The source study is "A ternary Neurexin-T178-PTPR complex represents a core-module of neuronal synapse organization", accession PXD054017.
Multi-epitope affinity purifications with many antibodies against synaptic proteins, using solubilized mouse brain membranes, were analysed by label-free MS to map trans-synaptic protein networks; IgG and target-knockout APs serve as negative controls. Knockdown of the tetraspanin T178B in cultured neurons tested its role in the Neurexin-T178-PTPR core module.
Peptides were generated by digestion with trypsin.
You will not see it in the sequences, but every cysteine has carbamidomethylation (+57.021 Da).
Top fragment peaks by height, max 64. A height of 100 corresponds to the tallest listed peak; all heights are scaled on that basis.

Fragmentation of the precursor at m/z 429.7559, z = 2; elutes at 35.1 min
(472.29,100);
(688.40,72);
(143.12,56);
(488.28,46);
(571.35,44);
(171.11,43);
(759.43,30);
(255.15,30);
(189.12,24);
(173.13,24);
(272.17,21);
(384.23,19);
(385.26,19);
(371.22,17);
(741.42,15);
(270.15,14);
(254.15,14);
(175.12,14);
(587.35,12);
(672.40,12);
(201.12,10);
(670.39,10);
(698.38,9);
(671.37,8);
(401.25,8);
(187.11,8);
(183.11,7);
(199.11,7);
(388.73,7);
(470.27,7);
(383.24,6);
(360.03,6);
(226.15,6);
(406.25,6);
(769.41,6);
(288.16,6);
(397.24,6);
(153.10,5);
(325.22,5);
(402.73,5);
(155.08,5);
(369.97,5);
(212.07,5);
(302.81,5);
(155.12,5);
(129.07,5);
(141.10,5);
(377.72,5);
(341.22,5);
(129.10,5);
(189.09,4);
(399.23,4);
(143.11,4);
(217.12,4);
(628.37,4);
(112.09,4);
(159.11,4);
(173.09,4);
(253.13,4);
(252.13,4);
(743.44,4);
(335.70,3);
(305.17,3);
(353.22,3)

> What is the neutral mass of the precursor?
By the relation M = (m/z − 1.00728) × 2, M is 857.497 Da.

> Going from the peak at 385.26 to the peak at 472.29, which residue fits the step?
The two peaks differ by 87.03; this matches serine (S), residue mass 87.03.

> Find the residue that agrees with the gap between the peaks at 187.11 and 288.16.
For a gap of 101.05, the match is threonine (T), with residue mass 101.05.

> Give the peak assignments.
y1+ = 175.12, y2+ = 272.17, y3+ = 385.26, y4+ = 472.29, y5+ = 571.35, y6+ = 672.40, y7+ = 759.43, b2+ = 187.11, b3+ = 288.16, y2-NH3+ = 255.15, y7-H2O+ = 741.42, y7-H2O++ = 371.22, b3-H2O+ = 270.15, a2+ = 159.11, imm. R-NH3 = 112.09

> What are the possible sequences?
VSTVSLPR
Match confidence: 99%

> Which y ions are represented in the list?
y1, y2, y3, y4, y5, y6 and y7.